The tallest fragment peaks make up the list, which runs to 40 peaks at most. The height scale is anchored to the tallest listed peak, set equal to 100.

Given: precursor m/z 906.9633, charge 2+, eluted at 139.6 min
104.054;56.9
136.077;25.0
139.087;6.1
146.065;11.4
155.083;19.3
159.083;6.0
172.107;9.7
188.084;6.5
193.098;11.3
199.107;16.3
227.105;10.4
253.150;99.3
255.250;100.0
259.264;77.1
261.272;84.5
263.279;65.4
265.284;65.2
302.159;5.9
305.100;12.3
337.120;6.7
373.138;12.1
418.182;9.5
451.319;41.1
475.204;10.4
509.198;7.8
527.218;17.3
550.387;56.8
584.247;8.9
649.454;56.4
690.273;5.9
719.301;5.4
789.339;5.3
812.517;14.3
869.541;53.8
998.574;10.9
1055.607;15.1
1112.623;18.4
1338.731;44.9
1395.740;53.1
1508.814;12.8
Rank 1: (ac)-MMLGPEGGEGYVVK(tmtpro) (99%)
Mods: acetylation on the N-terminus and a TMTpro tag on K14
Molecular formula: C74[13C]7H130N16[15N]2O24S2
Backbone bonds with an ion: 11 of 13
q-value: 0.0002
Precursor neutral mass: 1811.912 Da
Order not fixed by the main ion series: M1-M2, P5-E6
Peak annotations: M immonium at 104.054 | Y immonium at 136.077 | a(1) at 146.065 | int. GP at 155.083 | b(2) at 305.100 | b(3) at 418.182 | y(1) at 451.319 | b(4) at 475.204 | y(2) at 550.387 | y(3) at 649.454 | y(4) at 812.517 | y(5) at 869.541 | y(6) at 998.574 | y(7) at 1055.607 | y(8) at 1112.623 | y(10) at 1338.731 | y(11) at 1395.740 | y(12) at 1508.814

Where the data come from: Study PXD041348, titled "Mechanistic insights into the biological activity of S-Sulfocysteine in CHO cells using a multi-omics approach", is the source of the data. Biological source: Cricetulus griseus. Cell pellets lysed in RIPA, reduced/alkylated, on-bead trypsin digestion (KingFisher), TMTpro 16plex labeling, mixed, high-pH reversed-phase fractionation; nanoLC on Aurora C18 column with timsTOF Pro in DDA-PASEF positive mode. Sample conditions: run type: fraction series; strain: CHO-K1 GS; material: cells; extract: tryptic peptides, high pH reversed-phase fraction; fraction: fraction 2. The proteins were cleaved with trypsin. Measurements were performed with timsTOF Pro as the instrument.